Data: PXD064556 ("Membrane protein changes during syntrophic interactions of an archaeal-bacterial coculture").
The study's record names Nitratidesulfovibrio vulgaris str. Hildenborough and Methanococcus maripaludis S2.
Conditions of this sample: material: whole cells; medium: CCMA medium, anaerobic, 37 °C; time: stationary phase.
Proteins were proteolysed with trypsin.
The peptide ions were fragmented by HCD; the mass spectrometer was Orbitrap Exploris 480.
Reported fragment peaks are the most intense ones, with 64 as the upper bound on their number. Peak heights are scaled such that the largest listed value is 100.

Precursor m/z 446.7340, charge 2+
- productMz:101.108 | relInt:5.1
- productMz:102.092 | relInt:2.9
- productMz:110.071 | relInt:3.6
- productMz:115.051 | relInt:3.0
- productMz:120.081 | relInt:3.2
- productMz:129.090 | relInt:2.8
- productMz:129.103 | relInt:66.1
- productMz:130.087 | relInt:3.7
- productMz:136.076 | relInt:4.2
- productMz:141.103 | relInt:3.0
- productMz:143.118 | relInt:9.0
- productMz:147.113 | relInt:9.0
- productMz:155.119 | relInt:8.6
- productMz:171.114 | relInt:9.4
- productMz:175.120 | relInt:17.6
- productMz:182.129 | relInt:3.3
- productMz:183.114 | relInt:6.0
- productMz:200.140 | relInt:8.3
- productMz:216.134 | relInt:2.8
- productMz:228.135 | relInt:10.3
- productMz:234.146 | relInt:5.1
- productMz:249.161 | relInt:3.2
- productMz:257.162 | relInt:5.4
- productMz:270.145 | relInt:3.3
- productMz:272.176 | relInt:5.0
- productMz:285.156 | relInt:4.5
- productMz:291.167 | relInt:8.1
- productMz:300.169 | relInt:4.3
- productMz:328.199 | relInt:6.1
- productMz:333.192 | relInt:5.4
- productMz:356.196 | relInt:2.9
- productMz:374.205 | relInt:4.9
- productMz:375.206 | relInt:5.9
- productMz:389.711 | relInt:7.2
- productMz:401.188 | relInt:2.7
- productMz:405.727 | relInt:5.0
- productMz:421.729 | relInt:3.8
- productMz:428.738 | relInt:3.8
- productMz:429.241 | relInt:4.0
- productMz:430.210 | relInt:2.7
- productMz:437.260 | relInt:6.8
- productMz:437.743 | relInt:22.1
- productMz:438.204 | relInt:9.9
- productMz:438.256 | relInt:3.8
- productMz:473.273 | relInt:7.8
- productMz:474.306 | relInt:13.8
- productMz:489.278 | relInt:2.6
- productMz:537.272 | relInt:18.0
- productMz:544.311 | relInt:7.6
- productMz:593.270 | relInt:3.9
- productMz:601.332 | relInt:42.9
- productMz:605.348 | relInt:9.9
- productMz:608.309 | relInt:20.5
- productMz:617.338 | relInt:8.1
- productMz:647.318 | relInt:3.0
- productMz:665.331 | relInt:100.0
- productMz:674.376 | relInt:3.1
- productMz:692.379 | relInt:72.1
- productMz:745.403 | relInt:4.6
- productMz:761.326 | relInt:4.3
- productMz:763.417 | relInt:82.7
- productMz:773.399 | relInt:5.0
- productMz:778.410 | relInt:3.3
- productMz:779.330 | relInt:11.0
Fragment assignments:
- imm K, 101.108
- b2, 115.051
- y1-H2O, 129.103
- y1-NH3, 130.087
- y1, 147.113
- a3, 200.140
- y2-H2O, 216.134
- b3, 228.135
- y2, 234.146
- a4, 257.162
- b4, 285.156
- y3, 291.167
- a5, 328.199
- b5, 356.196
- y4-CH4SO, 374.205
- y8++, 389.711
- y4, 438.204
- y5-CH4SO, 473.273
- y5, 537.272
- y6-CH4SO, 544.311
- y7-CH4SO, 601.332
- y6, 608.309
- y7-H2O, 647.318
- y7, 665.331
- y8, 778.410
ID: GGLGAVM[+15.9949]GSK [99%]
Modified residues: oxidation on M7 | Chemical formula: C36H65N11O13S | Calculated monoisotopic mass: 891.4484 Da | Precursor mass error: +5.6 ppm | Matched intensity: 49% | Backbone bonds with an ion: 8 of 9 | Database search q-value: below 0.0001 | Species: Nitratidesulfovibrio vulgaris | Neutral mass: 891.453 Da
Another precursor seems to contribute: KASMSIVR (2+), giving y1 175.120, y4 474.306, y5 605.348, y6 692.379, y7 763.417